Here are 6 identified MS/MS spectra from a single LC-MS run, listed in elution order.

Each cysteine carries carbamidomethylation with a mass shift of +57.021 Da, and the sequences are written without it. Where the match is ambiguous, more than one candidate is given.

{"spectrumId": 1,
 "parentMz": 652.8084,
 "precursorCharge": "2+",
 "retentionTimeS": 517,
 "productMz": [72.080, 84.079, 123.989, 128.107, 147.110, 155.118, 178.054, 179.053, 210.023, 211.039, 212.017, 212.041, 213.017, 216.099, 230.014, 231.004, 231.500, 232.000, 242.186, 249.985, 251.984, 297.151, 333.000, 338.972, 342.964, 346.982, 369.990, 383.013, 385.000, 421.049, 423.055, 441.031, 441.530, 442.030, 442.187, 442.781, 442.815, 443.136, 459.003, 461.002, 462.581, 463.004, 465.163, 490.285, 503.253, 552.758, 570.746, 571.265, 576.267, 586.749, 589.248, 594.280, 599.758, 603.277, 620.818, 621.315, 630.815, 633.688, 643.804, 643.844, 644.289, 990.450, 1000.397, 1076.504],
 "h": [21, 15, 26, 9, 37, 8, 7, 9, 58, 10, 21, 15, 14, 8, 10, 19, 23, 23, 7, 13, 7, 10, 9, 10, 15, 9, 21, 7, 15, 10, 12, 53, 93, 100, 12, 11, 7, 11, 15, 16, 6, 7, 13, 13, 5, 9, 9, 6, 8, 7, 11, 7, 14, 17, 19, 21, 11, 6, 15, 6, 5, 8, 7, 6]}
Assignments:
m/z 72.080: imm(V)
m/z 603.277: y10^2
m/z 643.804: precursor-H2O^2
m/z 490.285: y4
m/z 297.151: b3-H2O
m/z 552.758: y9^2
m/z 570.746: b10-H2O^2
m/z 990.450: y8
m/z 594.280: y10-H2O^2
m/z 242.186: y2-H2O
m/z 644.289: precursor-NH3^2
Rank 1: VTNSEHM(ox)TELK, very likely, 90%
PTMs: oxidation on M7

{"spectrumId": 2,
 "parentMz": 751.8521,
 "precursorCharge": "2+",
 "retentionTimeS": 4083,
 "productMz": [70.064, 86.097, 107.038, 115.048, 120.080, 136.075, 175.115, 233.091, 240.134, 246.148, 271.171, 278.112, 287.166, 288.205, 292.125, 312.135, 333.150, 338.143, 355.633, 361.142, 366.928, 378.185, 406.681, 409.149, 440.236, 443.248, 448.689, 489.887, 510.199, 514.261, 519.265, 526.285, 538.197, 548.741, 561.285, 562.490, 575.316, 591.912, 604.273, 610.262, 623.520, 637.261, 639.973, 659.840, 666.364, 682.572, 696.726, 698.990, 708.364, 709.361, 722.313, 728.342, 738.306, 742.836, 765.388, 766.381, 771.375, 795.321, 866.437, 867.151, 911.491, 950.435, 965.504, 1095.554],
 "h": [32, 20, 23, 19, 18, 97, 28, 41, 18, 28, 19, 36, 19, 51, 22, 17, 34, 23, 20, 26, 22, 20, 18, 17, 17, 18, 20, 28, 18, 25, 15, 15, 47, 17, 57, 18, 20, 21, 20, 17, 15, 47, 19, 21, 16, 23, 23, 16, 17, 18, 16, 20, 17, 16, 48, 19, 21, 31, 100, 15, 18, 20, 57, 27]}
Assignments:
m/z 866.437: y8
m/z 136.075: imm(Y)
m/z 965.504: y9
m/z 561.285: y5
m/z 288.205: y2
m/z 765.388: y7
m/z 637.261: b6
m/z 538.197: b5
m/z 278.112: b3
m/z 795.321: b8
m/z 175.115: y1
m/z 292.125: GFS internal
m/z 86.097: imm(L/I)
m/z 115.048: b2
m/z 271.171: y2-NH3
m/z 510.199: a5
m/z 120.080: imm(F)
m/z 708.364: y6
m/z 409.149: b4
m/z 738.306: b7
m/z 742.836: precursor-H2O^2
Rank 1: GGYMEVTGFSADIR, near certain, 99%
PTMs: none

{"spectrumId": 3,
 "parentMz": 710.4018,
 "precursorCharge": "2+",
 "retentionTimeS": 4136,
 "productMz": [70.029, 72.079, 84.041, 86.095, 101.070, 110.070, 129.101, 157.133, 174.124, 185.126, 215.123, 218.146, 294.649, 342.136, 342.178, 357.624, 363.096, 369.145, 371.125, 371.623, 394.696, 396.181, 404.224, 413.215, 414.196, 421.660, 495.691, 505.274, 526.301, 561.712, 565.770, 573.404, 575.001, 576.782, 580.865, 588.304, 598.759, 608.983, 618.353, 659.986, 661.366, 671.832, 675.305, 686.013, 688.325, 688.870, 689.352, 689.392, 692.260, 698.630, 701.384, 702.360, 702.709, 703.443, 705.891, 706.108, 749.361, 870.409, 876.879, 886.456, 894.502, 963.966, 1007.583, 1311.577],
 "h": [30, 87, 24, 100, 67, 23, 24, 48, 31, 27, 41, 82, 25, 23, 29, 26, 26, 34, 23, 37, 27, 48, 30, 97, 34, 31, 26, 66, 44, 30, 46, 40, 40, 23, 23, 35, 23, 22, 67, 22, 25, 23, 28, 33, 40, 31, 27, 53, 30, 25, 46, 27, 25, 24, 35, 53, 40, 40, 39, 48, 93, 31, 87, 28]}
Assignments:
m/z 86.095: imm(L/I)
m/z 413.215: b4
m/z 894.502: y8
m/z 1007.583: y9
m/z 72.079: imm(V)
m/z 618.353: y6
m/z 101.070: imm(Q)
m/z 505.274: y5
m/z 396.181: b4-NH3
m/z 701.384: precursor-H2O^2
m/z 526.301: b5
m/z 404.224: y4
m/z 342.178: b3
m/z 689.352: b6
m/z 661.366: a6
Rank 1: VNQAIYLLTTGAR, near certain, 99%
PTMs: none

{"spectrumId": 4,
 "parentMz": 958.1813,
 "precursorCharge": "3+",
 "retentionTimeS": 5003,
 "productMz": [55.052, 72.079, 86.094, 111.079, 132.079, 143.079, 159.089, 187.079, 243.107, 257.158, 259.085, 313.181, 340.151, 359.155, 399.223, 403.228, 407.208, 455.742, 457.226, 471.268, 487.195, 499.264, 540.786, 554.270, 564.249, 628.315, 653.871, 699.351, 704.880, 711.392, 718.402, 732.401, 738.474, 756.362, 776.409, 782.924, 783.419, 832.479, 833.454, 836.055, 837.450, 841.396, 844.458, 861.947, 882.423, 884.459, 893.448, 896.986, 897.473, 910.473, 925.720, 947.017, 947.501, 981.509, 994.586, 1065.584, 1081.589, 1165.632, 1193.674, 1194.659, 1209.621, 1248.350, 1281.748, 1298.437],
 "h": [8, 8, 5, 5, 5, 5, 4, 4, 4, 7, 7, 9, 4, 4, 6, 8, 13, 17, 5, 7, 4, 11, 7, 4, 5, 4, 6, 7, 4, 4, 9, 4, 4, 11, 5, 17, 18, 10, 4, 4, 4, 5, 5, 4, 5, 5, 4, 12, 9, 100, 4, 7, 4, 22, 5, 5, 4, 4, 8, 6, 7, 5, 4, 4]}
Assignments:
m/z 910.473: y8
m/z 981.509: b10
m/z 782.924: b15^2
m/z 455.742: y8^2
m/z 407.208: y7^2
m/z 896.986: b17^2
m/z 756.362: b8
m/z 499.264: b5
m/z 718.402: b14^2
m/z 313.181: b4
m/z 403.228: y3
m/z 1193.674: b12
m/z 72.079: imm(V)
m/z 699.351: b7
m/z 471.268: a5
m/z 257.158: y2-NH3
m/z 1209.621: y11
m/z 540.786: y10^2
m/z 399.223: VEVA internal
m/z 653.871: b13^2
m/z 86.094: imm(L/I)
m/z 143.079: b2
m/z 457.226: EVEV internal
m/z 884.459: b9
m/z 159.089: imm(W)
m/z 893.448: y8-NH3
m/z 628.315: b6
Rank 1: AAVAWEAGKPLVIEEVEVAPPQANEVR, near certain, 99%
PTMs: none

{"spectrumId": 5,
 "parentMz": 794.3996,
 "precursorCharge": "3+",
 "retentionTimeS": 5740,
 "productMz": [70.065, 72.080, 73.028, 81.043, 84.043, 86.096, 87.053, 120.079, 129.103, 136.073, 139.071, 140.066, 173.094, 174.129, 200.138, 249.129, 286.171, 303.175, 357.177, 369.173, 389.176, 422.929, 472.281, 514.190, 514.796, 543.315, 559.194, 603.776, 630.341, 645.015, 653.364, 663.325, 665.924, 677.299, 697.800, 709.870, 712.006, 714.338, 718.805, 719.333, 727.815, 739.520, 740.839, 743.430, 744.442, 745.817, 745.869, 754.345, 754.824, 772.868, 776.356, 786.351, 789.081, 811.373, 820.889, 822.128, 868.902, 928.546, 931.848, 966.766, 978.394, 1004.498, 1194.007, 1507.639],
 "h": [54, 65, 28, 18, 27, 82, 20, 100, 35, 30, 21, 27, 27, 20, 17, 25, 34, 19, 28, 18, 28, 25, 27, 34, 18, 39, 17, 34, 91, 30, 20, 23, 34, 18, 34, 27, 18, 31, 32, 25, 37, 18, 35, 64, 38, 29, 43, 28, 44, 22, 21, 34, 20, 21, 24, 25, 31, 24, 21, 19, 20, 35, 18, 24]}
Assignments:
m/z 120.079: imm(F)
m/z 630.341: y6
m/z 86.096: imm(L/I)
m/z 72.080: imm(V)
m/z 743.430: y7
m/z 70.065: imm(P)
m/z 754.824: b14-NH3^2
m/z 543.315: y5
m/z 727.815: b13^2
m/z 129.103: y1-H2O
m/z 603.776: b11^2
m/z 754.345: b14-H2O^2
m/z 357.177: NEL internal
m/z 84.043: imm(E-H2O)
m/z 472.281: y4
m/z 811.373: b15-NH3^2
m/z 653.364: y12-NH3^2
m/z 677.299: b12^2
m/z 514.796: y10^2
Rank 1: TGNELAKDDDFFTALISAPVEK, very likely, 90%
PTMs: none

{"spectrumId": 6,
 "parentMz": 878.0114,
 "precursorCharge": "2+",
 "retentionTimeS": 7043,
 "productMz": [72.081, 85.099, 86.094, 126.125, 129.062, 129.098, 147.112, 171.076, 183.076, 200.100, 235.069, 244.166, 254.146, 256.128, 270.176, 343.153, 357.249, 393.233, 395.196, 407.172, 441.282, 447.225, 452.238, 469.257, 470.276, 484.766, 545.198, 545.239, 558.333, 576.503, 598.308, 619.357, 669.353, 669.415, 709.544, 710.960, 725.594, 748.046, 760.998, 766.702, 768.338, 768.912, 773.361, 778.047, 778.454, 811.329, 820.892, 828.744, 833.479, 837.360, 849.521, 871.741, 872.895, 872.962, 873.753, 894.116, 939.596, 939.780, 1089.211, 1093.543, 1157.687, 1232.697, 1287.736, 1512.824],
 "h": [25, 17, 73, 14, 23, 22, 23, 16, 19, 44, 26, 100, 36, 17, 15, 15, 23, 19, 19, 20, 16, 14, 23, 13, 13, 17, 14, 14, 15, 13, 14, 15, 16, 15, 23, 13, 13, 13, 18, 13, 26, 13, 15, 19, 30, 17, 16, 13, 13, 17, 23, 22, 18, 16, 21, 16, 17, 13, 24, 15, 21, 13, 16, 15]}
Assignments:
m/z 244.166: y2
m/z 86.094: imm(L/I)
m/z 200.100: b2
m/z 778.454: y15^2
m/z 72.081: imm(V)
m/z 357.249: y3
m/z 147.112: y1
m/z 1157.687: y11
m/z 183.076: b2-NH3
m/z 939.596: y9
m/z 669.353: b7
m/z 598.308: b6
m/z 447.225: VEAF internal
m/z 833.479: y16-H2O^2
Rank 1: AQLGVEAFADALLVIPK, very likely, 90%
PTMs: none

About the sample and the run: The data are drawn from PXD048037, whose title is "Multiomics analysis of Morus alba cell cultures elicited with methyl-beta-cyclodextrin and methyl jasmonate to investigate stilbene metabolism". Organism(s): Morus alba. Digested with trypsin. MS instrument: 6550 iFunnel Q-TOF LC/MS | fragmentation: CID.